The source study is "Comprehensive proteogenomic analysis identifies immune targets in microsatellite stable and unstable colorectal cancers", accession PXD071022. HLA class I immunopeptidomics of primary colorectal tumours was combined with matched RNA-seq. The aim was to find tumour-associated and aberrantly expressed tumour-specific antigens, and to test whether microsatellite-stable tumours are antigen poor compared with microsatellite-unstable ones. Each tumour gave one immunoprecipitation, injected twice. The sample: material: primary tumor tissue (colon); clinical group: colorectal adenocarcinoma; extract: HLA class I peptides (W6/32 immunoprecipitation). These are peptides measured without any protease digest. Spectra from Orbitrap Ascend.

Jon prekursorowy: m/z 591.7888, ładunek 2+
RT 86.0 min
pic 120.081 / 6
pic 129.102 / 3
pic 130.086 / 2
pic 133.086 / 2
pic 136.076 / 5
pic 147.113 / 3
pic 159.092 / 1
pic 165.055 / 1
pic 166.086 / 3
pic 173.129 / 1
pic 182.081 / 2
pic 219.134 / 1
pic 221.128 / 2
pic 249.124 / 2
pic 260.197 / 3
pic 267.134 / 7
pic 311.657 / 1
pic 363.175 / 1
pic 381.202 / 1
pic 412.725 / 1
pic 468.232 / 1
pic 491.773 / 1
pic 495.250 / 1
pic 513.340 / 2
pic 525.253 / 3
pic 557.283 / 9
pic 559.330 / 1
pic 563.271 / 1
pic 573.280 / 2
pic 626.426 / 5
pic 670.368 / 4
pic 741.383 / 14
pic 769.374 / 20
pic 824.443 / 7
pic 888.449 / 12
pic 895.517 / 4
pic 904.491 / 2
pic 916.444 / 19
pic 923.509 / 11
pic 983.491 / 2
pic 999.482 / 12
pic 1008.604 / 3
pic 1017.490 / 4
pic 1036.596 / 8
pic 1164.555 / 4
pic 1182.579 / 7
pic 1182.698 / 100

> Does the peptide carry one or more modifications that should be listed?
Nope.

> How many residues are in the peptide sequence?
10 amino acid residues.

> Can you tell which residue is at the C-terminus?
Phenylalanine (F)

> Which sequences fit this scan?
SRHSGPFFTF
Confidence: firm, 99%

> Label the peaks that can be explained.
769.374 b7, 916.444 b8, 741.383 a7, 999.482 b9-H2O, 888.449 a8, 267.134 y2, 120.081 immonium F, 1017.490 b9, 525.253 b5, 166.086 y1, 249.124 y2-H2O, 381.202 b3, 311.657 b6^2+, 468.232 b4